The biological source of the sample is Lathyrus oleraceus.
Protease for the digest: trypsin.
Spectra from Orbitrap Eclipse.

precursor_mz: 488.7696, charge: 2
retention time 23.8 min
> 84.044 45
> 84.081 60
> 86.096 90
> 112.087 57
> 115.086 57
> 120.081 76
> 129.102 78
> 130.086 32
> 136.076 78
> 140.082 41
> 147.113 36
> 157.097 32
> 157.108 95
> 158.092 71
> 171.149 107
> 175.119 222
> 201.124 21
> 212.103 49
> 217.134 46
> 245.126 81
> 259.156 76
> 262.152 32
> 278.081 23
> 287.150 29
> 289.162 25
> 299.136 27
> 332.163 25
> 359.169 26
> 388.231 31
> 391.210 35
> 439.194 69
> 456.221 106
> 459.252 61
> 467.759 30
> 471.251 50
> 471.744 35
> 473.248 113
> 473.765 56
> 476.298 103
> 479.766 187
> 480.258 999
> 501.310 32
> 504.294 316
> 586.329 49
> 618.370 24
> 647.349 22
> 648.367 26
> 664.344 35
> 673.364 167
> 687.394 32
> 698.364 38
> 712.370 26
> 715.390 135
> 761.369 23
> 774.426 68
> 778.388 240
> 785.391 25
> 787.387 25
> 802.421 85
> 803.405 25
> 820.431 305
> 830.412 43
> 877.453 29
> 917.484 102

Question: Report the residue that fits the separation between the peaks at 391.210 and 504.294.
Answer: Peak-to-peak difference 113.084; matches leucine or isoleucine (L/I), residue mass 113.084.

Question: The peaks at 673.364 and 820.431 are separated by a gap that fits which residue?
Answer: The separation is 147.067, consistent with phenylalanine (F) at residue mass 147.068.

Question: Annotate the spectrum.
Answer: {"y1+ +R": 175.119, "y2+ +S": 262.152, "y4+ +PN": 473.248, "y5+ +L": 586.329, "y6+ +S": 673.364, "y7+ +F": 820.431, "b3+ +RFS": 391.210, "b4+ +L": 504.294, "b6+ +PN": 715.390, "b7+ +S": 802.421, "y1-H2O+": 157.108, "y1-NH3+": 158.092, "y2-NH3+": 245.126, "y3-NH3+": 359.169, "y4-NH3+": 456.221, "y7-NH3+": 803.405, "b2-NH3+": 287.150, "b6-NH3+": 698.364, "b7-NH3+": 785.391, "a4+": 476.298, "a6+": 687.394, "a7+": 774.426, "precursor-H2O++": 479.766, "precursor-NH3++": 480.258, "internal SL": 201.124, "internal PN": 212.103, "internal PNS": 299.136, "imm(L/I)": 86.096, "imm(R-NH3)": 112.087, "imm(F)": 120.081}

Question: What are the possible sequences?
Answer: RFSLPNSR
Assignment confidence: confident, 99%